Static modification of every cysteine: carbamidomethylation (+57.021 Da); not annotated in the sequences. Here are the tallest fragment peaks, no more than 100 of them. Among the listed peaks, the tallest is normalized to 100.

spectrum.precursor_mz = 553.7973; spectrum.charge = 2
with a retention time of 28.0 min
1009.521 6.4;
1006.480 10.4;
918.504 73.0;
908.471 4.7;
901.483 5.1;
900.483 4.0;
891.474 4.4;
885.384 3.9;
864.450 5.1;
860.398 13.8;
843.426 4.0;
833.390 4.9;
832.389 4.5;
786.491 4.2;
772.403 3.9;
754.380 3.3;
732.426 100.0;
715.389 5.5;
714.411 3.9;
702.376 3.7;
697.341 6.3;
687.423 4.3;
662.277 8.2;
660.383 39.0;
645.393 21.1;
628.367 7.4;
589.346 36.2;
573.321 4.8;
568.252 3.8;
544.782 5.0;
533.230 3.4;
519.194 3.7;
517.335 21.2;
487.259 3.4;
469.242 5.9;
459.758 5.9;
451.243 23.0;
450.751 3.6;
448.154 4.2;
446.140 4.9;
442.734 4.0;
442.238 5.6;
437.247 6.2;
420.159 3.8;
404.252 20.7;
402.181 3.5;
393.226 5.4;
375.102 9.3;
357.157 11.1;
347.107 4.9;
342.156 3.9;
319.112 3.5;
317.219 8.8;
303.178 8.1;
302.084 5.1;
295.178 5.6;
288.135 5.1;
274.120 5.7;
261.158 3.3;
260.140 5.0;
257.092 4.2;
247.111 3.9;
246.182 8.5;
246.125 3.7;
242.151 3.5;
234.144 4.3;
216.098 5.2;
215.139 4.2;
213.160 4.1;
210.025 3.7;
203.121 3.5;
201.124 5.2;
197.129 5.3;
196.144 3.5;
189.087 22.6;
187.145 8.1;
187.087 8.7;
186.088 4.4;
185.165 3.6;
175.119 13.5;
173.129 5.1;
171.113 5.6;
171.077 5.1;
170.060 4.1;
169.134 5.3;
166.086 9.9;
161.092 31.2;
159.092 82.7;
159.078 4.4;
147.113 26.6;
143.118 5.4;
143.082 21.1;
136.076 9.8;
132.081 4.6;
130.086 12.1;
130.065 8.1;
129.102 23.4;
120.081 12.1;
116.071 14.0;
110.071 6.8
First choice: STWSQLSAVK 99%
Elemental formula: C49H79N13O16; Mass error: +3.0 ppm; Precursor neutral mass: 1105.580 Da
Marked peaks:
129.102 y1-H2O
130.086 y1-NH3
143.118 internal AV-CO
147.113 y1
159.078 internal SA
159.092 Imm-W
161.092 a2
171.077 b2-H2O
171.113 internal AV
173.129 internal LS-CO
189.087 b2
201.124 internal LS
216.098 internal SQ
242.151 internal QL
246.125 internal WS-CO
246.182 y2
260.140 internal TW-CO
274.120 internal WS
288.135 internal TW
317.219 y3
357.157 b3-H2O
402.181 internal WSQ
404.252 y4
450.751 y8-H2O++
451.243 y8-NH3++
459.758 y8++
517.335 y5
628.367 y6-NH3
645.393 y6
714.411 y7-H2O
732.426 y7
901.483 y8-NH3
918.504 y8

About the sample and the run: Sample origin: Homo sapiens. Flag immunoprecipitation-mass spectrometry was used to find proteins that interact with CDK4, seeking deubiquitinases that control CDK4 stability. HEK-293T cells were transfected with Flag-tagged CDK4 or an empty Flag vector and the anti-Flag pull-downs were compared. The sample: strain: HEK-293T; material: cells; genotype: Flag empty vector; treatment: anti-Flag immunoprecipitation; time: 48 h after transfection; extract: Flag M2-agarose pull-down, SDS-PAGE. Proteolysis: trypsin. Acquisition details: instrument Orbitrap Fusion Lumos, fragmentation HCD.